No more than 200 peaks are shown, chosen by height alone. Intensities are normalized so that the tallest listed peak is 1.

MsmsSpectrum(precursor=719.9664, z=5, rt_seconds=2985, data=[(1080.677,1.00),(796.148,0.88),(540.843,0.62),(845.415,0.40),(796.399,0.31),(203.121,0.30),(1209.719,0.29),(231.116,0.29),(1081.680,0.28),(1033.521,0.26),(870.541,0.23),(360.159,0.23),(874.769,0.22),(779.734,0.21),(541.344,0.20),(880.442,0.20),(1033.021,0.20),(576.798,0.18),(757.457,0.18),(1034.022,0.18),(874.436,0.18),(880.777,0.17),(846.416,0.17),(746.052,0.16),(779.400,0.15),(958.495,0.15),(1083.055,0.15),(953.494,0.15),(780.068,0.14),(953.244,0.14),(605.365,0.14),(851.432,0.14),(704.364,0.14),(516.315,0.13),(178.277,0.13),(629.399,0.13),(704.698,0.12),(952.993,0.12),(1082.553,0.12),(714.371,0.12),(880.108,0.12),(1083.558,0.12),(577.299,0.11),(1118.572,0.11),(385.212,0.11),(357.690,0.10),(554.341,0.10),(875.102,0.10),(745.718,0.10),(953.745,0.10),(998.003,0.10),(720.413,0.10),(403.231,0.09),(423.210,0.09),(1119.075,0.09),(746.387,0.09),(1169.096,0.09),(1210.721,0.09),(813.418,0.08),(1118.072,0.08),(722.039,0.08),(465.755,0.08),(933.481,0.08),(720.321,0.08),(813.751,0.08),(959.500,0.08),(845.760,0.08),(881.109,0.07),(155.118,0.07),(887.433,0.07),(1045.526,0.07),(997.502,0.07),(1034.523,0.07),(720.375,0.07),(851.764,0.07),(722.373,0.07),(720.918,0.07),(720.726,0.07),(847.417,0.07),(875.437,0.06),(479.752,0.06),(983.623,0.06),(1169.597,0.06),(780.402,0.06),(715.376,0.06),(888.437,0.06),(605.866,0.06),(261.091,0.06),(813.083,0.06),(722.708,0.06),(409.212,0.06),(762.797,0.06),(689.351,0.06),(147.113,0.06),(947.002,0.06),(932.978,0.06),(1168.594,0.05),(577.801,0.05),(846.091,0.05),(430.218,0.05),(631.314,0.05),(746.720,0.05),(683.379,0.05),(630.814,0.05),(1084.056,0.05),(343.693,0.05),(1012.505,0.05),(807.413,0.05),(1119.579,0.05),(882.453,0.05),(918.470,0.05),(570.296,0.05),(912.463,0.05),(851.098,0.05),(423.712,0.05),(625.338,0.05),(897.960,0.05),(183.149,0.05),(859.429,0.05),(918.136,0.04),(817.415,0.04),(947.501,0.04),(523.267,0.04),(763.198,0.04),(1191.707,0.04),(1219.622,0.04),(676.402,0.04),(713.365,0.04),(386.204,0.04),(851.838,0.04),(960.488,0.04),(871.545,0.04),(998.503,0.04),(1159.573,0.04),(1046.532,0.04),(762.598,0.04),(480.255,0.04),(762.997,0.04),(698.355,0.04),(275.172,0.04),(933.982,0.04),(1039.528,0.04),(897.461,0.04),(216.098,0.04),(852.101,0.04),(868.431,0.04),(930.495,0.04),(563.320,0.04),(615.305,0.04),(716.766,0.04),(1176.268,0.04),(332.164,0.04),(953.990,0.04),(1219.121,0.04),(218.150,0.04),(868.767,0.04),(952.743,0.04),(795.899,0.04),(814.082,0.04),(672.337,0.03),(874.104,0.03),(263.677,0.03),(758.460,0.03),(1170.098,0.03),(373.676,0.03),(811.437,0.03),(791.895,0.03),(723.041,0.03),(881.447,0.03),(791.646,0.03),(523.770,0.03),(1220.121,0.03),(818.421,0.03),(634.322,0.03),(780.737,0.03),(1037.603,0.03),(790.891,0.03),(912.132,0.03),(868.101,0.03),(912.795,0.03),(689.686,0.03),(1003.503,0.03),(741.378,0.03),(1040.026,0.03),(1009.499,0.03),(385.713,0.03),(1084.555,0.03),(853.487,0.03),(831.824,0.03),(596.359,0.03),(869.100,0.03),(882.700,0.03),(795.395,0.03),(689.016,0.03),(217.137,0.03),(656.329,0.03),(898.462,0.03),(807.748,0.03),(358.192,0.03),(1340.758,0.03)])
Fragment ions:
ion	m/z
y1 +K	147.113
y2 +A	218.150
y5 +LMY	625.338
y7 +FD	887.433
y9++ +HK	576.798
y14++	897.461
y15++ +A	932.978
y16++ +E	997.502
y17++ +A	1033.021
y17+++	689.016
y18++ +V	1082.553
y18+++	722.039
y19++ +A	1118.072
y19+++	745.718
y20++ +T	1168.594
y20+++	779.400
y21++ +T	1219.121
y21+++	813.083
y22+++ +N	851.098
y23+++ +S	880.108
b5	554.341
b6 +C(cam)	714.371
b6++	357.690
b7 +M	845.415
b7++	423.210
b8 +L	958.495
b8++	479.752
b9 +S	1045.526
b9++	523.267
b10 +N	1159.573
b11++ +T	630.814
b12-H2O++	672.337
a7	817.415
a8	930.495
internal MLS	332.164
b6++ isotope	358.192
b7++ isotope	423.712
b8++ isotope	480.255
b9++ isotope	523.770
y9++ isotope	577.299
y9++ 2nd isotope	577.801
b11++ isotope	631.314
y17+++ isotope	689.351
y17+++ 2nd isotope	689.686
b6 isotope	715.376
y18+++ isotope	722.373
y18+++ 2nd isotope	722.708
y18+++ 3rd isotope	723.041
y19+++ isotope	746.052
y19+++ 2nd isotope	746.387
y19+++ 3rd isotope	746.720
y20+++ isotope	779.734
y20+++ 2nd isotope	780.068
y20+++ 3rd isotope	780.402
y21+++ isotope	813.418
y21+++ 2nd isotope	813.751
y21+++ 3rd isotope	814.082
a7 isotope	818.421
b7 isotope	846.416
b7 2nd isotope	847.417
y22+++ isotope	851.432
y22+++ 2nd isotope	851.764
y22+++ 3rd isotope	852.101
y23+++ isotope	880.442
y23+++ 2nd isotope	880.777
y23+++ 3rd isotope	881.109
y7 isotope	888.437
y14++ isotope	897.960
y14++ 2nd isotope	898.462
y15++ isotope	933.481
y15++ 2nd isotope	933.982
b8 isotope	959.500
y16++ isotope	998.003
y16++ 2nd isotope	998.503
y17++ isotope	1033.521
y17++ 2nd isotope	1034.022
y17++ 3rd isotope	1034.523
b9 isotope	1046.532
y18++ isotope	1083.055
y18++ 2nd isotope	1083.558
y18++ 3rd isotope	1084.056
y19++ isotope	1118.572
y19++ 2nd isotope	1119.075
y19++ 3rd isotope	1119.579
y20++ isotope	1169.096
y20++ 2nd isotope	1169.597
y20++ 3rd isotope	1170.098
y21++ isotope	1219.622
y21++ 2nd isotope	1220.121
Proposed peptide: VQRAVC(cam)MLSNTTAVAEAWARLDHKFDLMYAK
Certainty: 0.99
Elemental formula: C158H251N45O45S3; Mass error: +1.6 ppm; Bond coverage: 18 of 30; Source protein: Tubulin alpha-1C chain (TUBA1C, Q9BQE3); Residues: 371-401; Protein's organism: Homo sapiens; Residues whose order the peaks leave open: V1-V5, W18-D22, H23-K24, F25-D26, L27-Y29
Probably mixed in: VMEPILQILQQK, charge 2, m/z 720.42; its peaks: b2 231.116, y2 275.172, b3 360.159, y3 403.231, y4 516.315, b5 570.296, y5 629.399, b6 683.379, y6 757.457, b7 811.437, y7 870.541, y8 983.623, b9 1037.603, y9 1080.677, y10 1209.719, y11 1340.758

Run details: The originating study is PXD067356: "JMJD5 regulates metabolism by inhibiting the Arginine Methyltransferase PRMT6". The study covers Homo sapiens and Mus musculus. The sample: genotype: JMJD5 wild type. Protein cleavage by trypsin. The spectra come from Orbitrap Fusion Lumos, and fragmentation was by HCD.